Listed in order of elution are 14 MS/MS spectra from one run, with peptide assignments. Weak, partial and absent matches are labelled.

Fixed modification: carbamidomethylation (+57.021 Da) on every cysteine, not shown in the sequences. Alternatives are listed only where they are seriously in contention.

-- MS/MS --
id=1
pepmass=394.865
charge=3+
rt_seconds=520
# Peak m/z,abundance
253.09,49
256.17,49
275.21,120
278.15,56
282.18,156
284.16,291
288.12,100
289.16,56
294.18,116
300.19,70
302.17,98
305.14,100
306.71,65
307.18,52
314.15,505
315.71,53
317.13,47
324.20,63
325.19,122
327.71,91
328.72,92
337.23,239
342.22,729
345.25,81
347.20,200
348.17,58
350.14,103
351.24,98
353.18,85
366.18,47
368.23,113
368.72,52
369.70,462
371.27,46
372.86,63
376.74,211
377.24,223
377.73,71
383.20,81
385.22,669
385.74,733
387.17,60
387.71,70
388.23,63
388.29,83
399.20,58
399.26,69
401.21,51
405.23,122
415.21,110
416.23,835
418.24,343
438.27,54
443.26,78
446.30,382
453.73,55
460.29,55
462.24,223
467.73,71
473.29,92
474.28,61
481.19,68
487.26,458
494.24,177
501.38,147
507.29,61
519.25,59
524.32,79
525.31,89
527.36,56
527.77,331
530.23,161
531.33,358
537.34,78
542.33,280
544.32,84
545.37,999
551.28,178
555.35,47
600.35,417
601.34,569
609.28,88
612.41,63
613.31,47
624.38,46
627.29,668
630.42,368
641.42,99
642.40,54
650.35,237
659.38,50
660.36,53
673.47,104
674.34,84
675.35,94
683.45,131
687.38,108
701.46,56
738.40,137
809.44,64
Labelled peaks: 289.16 = y2, 388.23 = y3, 544.32 = y5, 601.34 = y6, 738.40 = y7, 369.70 = y7++, 809.44 = y8, 405.23 = y8++, 462.24 = y9++, 527.77 = y10++, 453.73 = y9-NH3++, 519.25 = y10-NH3++
Best candidate: GAMNAHGGVVNR (fairly confident, 90%)
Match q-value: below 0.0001; Measured neutral mass: 1181.573 Da
Probably mixed in: SAELIKK/2 at m/z 394.75, with 275.21 = y2, 288.12 = b3, 388.29 = y3, 401.21 = b4, 501.38 = y4, 630.42 = y5, 701.46 = y6

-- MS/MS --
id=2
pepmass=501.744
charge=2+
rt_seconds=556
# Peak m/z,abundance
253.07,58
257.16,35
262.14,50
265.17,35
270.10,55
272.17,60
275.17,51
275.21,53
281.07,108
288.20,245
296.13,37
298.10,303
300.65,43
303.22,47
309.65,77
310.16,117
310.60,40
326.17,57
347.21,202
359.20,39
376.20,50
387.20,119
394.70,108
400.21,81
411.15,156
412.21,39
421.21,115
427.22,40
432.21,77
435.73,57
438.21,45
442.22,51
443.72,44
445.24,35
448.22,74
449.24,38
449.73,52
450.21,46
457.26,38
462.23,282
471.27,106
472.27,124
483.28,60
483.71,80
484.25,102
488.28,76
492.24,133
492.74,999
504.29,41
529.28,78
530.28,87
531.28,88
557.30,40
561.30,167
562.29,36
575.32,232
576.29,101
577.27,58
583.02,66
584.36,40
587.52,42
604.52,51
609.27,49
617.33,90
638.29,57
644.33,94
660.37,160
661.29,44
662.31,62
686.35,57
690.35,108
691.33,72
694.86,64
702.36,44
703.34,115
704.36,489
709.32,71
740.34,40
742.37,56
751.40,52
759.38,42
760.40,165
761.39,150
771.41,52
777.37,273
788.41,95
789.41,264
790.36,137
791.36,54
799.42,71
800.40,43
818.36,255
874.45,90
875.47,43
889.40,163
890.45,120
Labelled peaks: 347.21 = y3, 462.23 = y4, 575.32 = y5, 690.35 = y6, 777.37 = y7, 874.45 = y8, 557.30 = y5-H2O, 759.38 = y7-H2O, 296.13 = b3-NH3, 411.15 = b4-NH3, 638.29 = b6-H2O, 492.74 = precursor-H2O++
Best candidate: QPSDLDTAR (confident, 99%)
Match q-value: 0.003; Measured neutral mass: 1001.473 Da

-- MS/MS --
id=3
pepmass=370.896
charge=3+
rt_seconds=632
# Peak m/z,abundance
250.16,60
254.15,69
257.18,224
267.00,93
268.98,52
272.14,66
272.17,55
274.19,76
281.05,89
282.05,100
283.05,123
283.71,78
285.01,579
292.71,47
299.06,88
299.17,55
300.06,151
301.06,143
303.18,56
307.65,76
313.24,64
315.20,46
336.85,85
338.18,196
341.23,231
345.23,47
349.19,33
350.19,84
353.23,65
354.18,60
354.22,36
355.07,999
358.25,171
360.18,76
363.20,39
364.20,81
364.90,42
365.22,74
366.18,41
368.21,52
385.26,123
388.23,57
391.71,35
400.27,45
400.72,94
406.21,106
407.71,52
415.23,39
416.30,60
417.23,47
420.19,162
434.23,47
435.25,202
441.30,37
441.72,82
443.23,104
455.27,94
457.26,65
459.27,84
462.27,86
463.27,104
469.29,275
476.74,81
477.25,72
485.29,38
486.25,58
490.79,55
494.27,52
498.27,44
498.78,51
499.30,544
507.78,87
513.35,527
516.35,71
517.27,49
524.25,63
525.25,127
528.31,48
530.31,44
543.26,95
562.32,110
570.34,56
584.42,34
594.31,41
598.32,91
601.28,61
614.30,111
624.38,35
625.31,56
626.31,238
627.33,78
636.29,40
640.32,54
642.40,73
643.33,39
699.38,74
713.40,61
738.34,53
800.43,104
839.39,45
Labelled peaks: 416.30 = y3, 513.35 = y4, 257.18 = y4++, 642.40 = y5, 341.23 = b3, 469.29 = b4, 624.38 = y5-H2O, 313.24 = a3, 364.90 = precursor-H2O+++, 365.22 = precursor-NH3+++
Best candidate: RALQEPLRK (fairly confident, 95%)
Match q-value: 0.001; Organism: Myxococcus xanthus; Measured neutral mass: 1109.666 Da
Probably mixed in: GVITHDHMAK/3 at m/z 370.19, with 349.19 = y3, 486.25 = y4, 601.28 = y5, 738.34 = y6

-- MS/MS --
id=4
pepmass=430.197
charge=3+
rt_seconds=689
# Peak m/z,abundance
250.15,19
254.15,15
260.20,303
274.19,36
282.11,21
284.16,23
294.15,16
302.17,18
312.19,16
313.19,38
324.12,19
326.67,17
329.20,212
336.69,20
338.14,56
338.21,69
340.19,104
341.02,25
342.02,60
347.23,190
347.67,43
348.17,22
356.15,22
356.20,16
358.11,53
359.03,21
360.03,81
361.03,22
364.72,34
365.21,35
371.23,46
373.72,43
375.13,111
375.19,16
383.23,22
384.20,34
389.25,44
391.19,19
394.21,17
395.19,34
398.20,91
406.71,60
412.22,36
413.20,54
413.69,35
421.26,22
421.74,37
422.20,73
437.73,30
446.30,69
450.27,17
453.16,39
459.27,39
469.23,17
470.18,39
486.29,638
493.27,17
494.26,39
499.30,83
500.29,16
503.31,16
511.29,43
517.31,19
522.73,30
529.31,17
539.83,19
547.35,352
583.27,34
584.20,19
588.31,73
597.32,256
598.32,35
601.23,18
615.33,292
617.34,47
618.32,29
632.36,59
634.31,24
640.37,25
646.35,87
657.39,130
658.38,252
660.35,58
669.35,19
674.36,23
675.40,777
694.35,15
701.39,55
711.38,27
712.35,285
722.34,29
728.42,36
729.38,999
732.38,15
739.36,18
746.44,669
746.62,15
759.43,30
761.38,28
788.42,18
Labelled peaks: 669.35 = y6, 522.73 = y9++, 329.20 = y3-H2O
Best candidate: MIDEMANHATR (tentative, 60%) or something else (tentative, 40%)
Measured neutral mass: 1287.569 Da
Probably mixed in: LAQTVTVK/2 at m/z 430.27, with 313.19 = b3, 347.23 = y3, 446.30 = y4, 547.35 = y5, 675.40 = y6, 746.44 = y7

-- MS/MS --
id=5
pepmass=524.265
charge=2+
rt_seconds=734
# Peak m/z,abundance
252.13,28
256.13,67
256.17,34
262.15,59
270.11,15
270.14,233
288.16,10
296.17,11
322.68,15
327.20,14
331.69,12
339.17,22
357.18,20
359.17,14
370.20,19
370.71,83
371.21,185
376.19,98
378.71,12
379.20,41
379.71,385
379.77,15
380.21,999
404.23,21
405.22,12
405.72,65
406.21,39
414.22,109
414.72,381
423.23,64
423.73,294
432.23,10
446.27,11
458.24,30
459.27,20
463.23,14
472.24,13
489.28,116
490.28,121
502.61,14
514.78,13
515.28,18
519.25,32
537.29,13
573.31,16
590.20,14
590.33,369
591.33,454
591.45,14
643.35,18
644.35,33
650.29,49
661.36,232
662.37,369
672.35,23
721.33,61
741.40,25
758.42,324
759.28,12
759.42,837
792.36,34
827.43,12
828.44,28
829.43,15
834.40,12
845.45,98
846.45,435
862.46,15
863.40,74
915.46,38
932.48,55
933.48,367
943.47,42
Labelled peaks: 404.23 = y4, 519.25 = y5, 650.29 = y6, 721.33 = y7, 792.36 = y8, 863.40 = y9, 256.17 = b3, 327.20 = b4
Best candidate: LAAAAMDATGR (fairly confident, 90%)
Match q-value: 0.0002; Organism: Myxococcus xanthus; Measured neutral mass: 1046.515 Da
Probably mixed in: LSSPATLNSR/2 at m/z 523.28, with 262.15 = y2, 288.16 = b3, 376.19 = y3, 489.28 = y4, 590.33 = y5, 661.36 = y6, 758.42 = y7, 845.45 = y8, 932.48 = y9

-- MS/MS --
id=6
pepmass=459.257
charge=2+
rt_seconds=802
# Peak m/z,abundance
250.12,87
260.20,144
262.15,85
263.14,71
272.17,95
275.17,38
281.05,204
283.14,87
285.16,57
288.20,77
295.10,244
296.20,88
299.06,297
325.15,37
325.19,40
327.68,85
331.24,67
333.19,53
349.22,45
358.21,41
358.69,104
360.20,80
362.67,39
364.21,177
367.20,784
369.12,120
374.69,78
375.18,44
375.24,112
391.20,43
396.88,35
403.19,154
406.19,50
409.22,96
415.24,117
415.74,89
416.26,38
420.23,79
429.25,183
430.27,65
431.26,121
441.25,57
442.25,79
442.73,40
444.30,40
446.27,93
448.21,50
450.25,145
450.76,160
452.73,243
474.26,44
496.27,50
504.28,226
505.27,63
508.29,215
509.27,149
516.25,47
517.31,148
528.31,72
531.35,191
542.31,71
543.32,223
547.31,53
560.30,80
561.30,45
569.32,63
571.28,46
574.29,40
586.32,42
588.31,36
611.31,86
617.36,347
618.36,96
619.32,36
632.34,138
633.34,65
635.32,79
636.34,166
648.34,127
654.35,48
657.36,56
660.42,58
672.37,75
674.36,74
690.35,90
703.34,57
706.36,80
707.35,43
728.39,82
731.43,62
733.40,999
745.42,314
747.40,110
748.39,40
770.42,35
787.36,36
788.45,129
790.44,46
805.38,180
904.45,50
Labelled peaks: 262.15 = y2, 375.24 = y3, 504.28 = y4, 617.36 = y5, 745.42 = y6, 358.21 = y3-NH3, 728.39 = y6-NH3, 364.21 = y6-H2O++, 283.14 = b3-H2O, 450.25 = precursor-H2O++
Best candidate: ATQLELSR (fairly confident, 90%)
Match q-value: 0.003; Measured neutral mass: 916.499 Da

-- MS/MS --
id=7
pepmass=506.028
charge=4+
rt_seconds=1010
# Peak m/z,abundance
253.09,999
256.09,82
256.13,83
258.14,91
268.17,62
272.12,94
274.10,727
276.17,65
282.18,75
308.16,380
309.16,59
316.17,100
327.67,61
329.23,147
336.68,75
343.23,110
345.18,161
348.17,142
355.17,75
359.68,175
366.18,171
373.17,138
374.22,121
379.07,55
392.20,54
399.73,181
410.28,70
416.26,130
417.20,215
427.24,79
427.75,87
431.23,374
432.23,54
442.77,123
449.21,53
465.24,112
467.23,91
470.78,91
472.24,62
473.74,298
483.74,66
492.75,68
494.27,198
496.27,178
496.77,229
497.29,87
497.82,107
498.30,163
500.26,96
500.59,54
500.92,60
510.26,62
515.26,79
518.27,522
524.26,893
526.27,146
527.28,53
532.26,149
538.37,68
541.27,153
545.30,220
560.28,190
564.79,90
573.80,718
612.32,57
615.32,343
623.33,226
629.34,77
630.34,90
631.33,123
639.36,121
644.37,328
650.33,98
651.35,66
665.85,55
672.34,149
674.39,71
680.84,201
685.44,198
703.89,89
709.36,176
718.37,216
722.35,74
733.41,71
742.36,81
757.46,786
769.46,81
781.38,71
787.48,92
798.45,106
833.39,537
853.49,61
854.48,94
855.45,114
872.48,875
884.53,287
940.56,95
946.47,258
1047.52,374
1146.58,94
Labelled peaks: 374.22 = y4, 431.23 = y5, 518.27 = y6, 615.32 = y7, 308.16 = y7++, 672.34 = y8, 336.68 = y8++, 492.75 = y12++, 541.27 = y13++, 276.17 = b2, 685.44 = b6, 343.23 = b6++, 940.56 = b9, 470.78 = b9++, 703.89 = b15++, 500.26 = y6-H2O, 327.67 = y8-H2O++, 483.74 = y12-H2O++, 532.26 = y13-H2O++
Best candidate: FKKPAIPGTPPGGTGPSGGAAR (fairly confident, 90%)
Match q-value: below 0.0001; Organism: Myxococcus xanthus; Measured neutral mass: 2020.083 Da
Probably mixed in: TGDVVTIDSHGYVR/3 at m/z 506.92, with 274.10 = b3, 373.17 = b4, 472.24 = b5, 494.27 = y4, 631.33 = y5, 718.37 = y6, 833.39 = y7, 946.47 = y8, 1047.52 = y9, 1146.58 = y10

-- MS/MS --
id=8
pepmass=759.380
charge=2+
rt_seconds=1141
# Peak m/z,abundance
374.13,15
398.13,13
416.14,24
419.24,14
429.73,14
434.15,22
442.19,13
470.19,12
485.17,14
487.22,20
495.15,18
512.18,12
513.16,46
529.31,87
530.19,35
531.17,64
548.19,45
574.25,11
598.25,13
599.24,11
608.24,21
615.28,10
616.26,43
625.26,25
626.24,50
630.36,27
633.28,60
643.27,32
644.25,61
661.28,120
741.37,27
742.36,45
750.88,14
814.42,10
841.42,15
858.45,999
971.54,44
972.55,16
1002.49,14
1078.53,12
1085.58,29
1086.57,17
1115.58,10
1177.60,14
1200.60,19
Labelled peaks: 1002.49 = y10, 1115.58 = y11
Best candidate: HGAHLGIALDGDADR (tentative, 60%) or something else (tentative, 40%)
Measured neutral mass: 1516.745 Da

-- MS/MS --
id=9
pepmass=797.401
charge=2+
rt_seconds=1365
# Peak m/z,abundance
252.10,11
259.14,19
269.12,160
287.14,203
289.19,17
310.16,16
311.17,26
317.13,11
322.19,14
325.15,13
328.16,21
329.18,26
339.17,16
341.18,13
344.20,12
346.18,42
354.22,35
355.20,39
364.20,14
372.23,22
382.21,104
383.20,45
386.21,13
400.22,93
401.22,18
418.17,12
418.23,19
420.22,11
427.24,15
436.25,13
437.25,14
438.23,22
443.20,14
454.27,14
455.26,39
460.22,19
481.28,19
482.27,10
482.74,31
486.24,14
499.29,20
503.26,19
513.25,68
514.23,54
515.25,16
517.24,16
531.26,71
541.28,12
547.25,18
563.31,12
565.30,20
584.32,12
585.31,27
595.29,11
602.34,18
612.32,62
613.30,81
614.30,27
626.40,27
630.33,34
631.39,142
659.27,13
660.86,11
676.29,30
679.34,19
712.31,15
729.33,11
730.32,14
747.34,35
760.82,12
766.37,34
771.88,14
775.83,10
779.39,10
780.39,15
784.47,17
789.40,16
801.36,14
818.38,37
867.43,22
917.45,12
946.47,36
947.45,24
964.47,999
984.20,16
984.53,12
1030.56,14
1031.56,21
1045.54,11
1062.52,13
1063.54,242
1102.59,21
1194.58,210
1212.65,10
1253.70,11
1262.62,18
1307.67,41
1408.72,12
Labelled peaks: 289.19 = y3, 418.23 = y4, 565.30 = y5, 679.34 = y6, 766.37 = y7, 867.43 = y8, 964.47 = y9, 482.74 = y9++, 1063.54 = y10, 1194.58 = y11, 1307.67 = y12, 1408.72 = y13, 287.14 = b3, 400.22 = b4, 531.26 = b5, 630.33 = b6, 946.47 = y9-H2O, 947.45 = y9-NH3, 1045.54 = y10-H2O, 269.12 = b3-H2O, 382.21 = b4-H2O, 383.20 = b4-NH3, 513.25 = b5-H2O, 514.23 = b5-NH3, 612.32 = b6-H2O, 613.30 = b6-NH3, 259.14 = a3, 372.23 = a4, 503.26 = a5, 602.34 = a6, 311.17 = int. NTL-H2O, 329.18 = int. NTL, 344.20 = int. LMV, 346.18 = int. TLM, 460.22 = int. NTLM, 547.25 = int. PTSNF, 676.29 = int. PTSNFE
Best candidate: ANTLMVPTSNFEAAK (confident, 99%)
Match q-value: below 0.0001; Measured neutral mass: 1592.787 Da

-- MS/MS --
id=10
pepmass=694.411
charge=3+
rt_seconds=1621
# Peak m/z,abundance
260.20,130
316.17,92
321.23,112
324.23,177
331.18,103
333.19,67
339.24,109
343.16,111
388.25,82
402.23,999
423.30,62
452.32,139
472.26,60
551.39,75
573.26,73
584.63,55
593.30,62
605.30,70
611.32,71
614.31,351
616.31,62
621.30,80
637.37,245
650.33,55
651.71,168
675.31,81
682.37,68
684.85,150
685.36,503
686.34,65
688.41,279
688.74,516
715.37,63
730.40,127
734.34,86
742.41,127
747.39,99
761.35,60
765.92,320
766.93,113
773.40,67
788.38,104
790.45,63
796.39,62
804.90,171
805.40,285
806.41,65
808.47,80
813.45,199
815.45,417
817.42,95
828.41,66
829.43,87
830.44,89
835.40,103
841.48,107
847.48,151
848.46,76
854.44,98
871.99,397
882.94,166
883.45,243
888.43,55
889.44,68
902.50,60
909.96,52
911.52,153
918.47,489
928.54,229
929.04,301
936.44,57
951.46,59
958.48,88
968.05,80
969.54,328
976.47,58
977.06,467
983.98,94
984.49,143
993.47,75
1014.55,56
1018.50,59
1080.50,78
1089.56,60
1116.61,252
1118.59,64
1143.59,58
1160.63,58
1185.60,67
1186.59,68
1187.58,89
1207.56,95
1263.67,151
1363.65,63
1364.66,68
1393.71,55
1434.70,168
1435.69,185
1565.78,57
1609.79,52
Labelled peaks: 260.20 = y2, 388.25 = y3, 841.48 = y8, 1160.63 = y10, 637.37 = y11++, 730.40 = y13++, 765.92 = y14++, 815.45 = y15++, 871.99 = y16++, 928.54 = y17++, 977.06 = y18++, 651.71 = y18+++, 339.24 = b3, 452.32 = b4, 551.39 = b5, 847.48 = b16++, 911.52 = b17++, 968.05 = b18++, 321.23 = b3-H2O, 902.50 = b17-H2O++, 688.41 = precursor-H2O+++, 688.74 = precursor-NH3+++, 324.23 = int. PLL, 343.16 = int. VDQ, 423.30 = int. PLLV, 929.04 = y17++ 13C
Best candidate: KPLLVAADIYRPAAVDQLK (confident, 99%)
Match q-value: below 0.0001; Organism: Myxococcus xanthus; Measured neutral mass: 2080.211 Da
Probably mixed in: IMAGVDTEFFGVAKPDPSAK/3 at m/z 694.02, with 316.17 = b3, 402.23 = y4, 472.26 = b5, 614.31 = y6, 742.41 = y7, 813.45 = y8, 969.54 = y10, 1116.61 = y11, 1263.67 = y12

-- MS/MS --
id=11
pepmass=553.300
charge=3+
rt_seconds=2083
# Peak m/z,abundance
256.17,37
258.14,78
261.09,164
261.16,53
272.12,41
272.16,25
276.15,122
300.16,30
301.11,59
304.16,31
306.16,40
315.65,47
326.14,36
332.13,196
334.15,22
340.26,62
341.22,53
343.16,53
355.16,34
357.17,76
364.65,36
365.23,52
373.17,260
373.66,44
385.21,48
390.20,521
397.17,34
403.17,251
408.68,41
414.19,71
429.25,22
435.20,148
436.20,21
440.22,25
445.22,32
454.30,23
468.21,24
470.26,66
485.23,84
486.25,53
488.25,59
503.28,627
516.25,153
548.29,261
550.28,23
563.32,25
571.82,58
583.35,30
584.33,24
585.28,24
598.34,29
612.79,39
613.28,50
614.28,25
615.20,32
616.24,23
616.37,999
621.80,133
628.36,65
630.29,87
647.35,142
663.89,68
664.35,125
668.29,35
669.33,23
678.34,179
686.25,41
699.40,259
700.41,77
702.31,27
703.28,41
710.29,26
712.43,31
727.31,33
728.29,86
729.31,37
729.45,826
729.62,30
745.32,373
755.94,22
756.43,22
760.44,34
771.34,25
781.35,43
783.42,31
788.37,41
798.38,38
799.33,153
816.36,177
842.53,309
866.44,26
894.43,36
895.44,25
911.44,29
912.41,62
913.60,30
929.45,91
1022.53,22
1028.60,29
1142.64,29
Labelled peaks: 276.15 = y2, 390.20 = y3, 503.28 = y4, 616.37 = y5, 729.45 = y6, 365.23 = y6++, 842.53 = y7, 1028.60 = y9, 1142.64 = y10, 571.82 = y10++, 628.36 = y11++, 663.89 = y12++, 699.40 = y13++, 261.09 = b2, 332.13 = b3, 403.17 = b4, 516.25 = b5, 630.29 = b6, 745.32 = b7, 816.36 = b8, 929.45 = b9, 258.14 = y2-H2O, 373.17 = y3-NH3, 486.25 = y4-NH3, 712.43 = y6-NH3, 563.32 = y10-NH3++, 727.31 = b7-H2O, 728.29 = b7-NH3, 799.33 = b8-NH3, 911.44 = b9-H2O, 912.41 = b9-NH3, 488.25 = a5, 256.17 = int. AAL, 272.12 = int. EAA, 300.16 = int. DAL, 301.11 = int. NDA, 340.26 = int. LIL, 341.22 = int. LIN, 343.16 = int. LND, 357.17 = int. INE, 385.21 = int. EAAL, 414.19 = int. ALND, 454.30 = int. ILIN, 470.26 = int. LINE
Best candidate: MEAALNDALILINEK (confident, 99%)
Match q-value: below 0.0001; Organism: Myxococcus xanthus; Measured neutral mass: 1656.878 Da
Probably mixed in: WFKPSDLHSSGIPLVLMER/4 at m/z 553.79, with 304.16 = y2, 334.15 = b2, 435.20 = y3, 548.29 = y4, 647.35 = y5, 760.44 = y6

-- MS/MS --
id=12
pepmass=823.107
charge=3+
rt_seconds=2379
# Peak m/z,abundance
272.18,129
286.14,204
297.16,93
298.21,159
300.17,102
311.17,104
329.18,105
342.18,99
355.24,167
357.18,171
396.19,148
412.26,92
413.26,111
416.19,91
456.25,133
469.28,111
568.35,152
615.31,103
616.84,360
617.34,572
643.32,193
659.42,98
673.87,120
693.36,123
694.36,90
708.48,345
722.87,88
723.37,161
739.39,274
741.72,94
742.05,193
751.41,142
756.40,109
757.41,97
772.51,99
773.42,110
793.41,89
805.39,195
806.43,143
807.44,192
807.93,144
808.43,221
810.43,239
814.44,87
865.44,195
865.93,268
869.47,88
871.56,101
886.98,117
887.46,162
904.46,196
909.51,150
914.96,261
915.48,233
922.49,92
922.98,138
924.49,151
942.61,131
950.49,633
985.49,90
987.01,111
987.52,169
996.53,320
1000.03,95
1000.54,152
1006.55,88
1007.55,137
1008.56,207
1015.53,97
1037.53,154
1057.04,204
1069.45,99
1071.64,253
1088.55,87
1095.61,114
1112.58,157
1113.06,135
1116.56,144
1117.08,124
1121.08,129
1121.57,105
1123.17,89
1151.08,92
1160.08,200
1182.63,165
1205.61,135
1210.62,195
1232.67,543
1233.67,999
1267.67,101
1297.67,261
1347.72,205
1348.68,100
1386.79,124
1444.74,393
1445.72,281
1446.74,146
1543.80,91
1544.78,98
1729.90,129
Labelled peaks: 739.39 = y6, 810.43 = y7, 909.51 = y8, 996.53 = y9, 1095.61 = y10, 1182.63 = y11, 1297.67 = y12, 1444.74 = y13, 722.87 = y13++, 1543.80 = y14, 807.93 = y15++, 1729.90 = y16, 865.44 = y16++, 914.96 = y17++, 950.49 = y18++, 1000.03 = y19++, 1057.04 = y20++, 1121.08 = y21++, 355.24 = b3, 469.28 = b4, 568.35 = b5, 311.17 = y5-NH3++, 793.41 = y7-NH3, 1112.58 = y21-NH3++, 1006.55 = b10-NH3, 1267.67 = b12-H2O, 286.14 = int. AVD, 342.18 = int. QNV, 357.18 = int. AVDA, 808.43 = y15++ 13C, 1000.54 = y19++ 13C
Best candidate: LLQNVAVDAVFDSVSVATTFKDK (confident, 99%)
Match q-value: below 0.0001; Measured neutral mass: 2466.299 Da

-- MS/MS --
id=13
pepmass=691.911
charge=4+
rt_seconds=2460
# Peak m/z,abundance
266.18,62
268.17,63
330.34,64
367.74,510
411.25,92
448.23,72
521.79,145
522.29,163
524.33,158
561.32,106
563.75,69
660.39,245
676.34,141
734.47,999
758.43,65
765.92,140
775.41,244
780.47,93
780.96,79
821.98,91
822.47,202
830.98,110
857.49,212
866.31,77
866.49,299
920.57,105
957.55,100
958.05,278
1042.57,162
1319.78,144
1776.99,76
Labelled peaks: 411.25 = y3, 524.33 = y4, 734.47 = y6, 367.74 = y6++, 920.57 = y8, 561.32 = y15+++, 830.98 = b15++, 866.49 = b16++, 821.98 = b15-H2O++, 822.47 = b15-NH3++, 857.49 = b16-H2O++, 957.55 = b18-H2O++, 958.05 = b18-NH3++
Best candidate: IPIQHVGKPLDFTLTALSVPIIHVR (fairly confident, 90%)
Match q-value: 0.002; Organism: Myxococcus xanthus; Measured neutral mass: 2763.615 Da

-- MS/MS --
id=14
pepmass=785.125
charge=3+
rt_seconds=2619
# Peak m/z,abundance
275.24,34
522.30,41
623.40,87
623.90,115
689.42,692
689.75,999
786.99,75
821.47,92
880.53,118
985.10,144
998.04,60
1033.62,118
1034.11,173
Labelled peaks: 623.40 = y11++, 786.99 = y14++, 985.10 = y17++, 1033.62 = y18++, 689.42 = y18+++, 623.90 = y11++ 13C, 689.75 = y18+++ 13C, 1034.11 = y18++ 13C
Best candidate: MGVPPLWVLDVPGLRPLLPQR (tentative, 60%) or something else (tentative, 40%)
Measured neutral mass: 2352.353 Da

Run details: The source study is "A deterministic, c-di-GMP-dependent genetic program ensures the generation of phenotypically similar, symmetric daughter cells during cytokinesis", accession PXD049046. Sample organism: Myxococcus xanthus. Sample details: material: cells; treatment: biotin 100 µM and cephalexin 35 µg/ml; time: 4 h; medium: 1% CTT liquid medium; extract: streptavidin enrichment of biotinylated proteins, on-bead tryptic digest. The enzyme used for digestion was trypsin. The spectra come from Orbitrap Exploris 480, and fragmentation was by HCD.